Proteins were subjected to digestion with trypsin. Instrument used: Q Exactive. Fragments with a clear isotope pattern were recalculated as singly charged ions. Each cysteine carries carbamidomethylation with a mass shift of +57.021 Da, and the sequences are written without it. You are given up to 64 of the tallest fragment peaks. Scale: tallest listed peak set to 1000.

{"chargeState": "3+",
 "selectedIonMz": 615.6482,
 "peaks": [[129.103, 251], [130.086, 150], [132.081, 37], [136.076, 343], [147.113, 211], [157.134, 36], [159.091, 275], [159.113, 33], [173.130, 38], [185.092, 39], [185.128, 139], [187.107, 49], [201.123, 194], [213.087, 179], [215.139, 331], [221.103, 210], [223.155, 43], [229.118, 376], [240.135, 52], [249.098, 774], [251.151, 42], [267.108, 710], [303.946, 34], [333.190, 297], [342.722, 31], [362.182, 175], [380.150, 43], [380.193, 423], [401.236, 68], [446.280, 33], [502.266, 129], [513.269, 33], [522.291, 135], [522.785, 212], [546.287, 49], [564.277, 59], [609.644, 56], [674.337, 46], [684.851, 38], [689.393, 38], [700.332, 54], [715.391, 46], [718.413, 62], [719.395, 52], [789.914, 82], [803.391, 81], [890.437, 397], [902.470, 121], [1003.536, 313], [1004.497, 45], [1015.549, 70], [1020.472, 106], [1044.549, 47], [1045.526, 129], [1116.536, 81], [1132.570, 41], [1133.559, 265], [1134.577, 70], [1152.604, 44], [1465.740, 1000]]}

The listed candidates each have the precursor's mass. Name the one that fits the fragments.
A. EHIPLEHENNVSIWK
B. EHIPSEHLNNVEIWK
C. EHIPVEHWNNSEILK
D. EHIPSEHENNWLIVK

Choose B, EHIPSEHLNNVEIWK. Number of matched b and y ions: 9 for A, 13 for B, 8 for C and 9 for D.

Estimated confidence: 99%
Fragment annotation:
- y1, 147.113
- y2, 333.190
- y3, 446.280
- y7, 902.470
- y8, 1015.549
- y9, 1152.604
- y11^2, 684.851
- y12, 1465.740
- y13^2, 789.914
- b2, 267.108
- b3, 380.193
- b5, 564.277
- b12^2, 700.332
- y1-H2O, 129.103
- y1-NH3, 130.086
- b2-H2O, 249.098
- b3-H2O, 362.182
- precursor-H2O^3, 609.644
- internal-PS, 185.092
- internal-VE-CO, 201.123
- internal-HI-CO, 223.155
- internal-VE, 229.118
- internal-HI, 251.151
- Imm-W, 159.091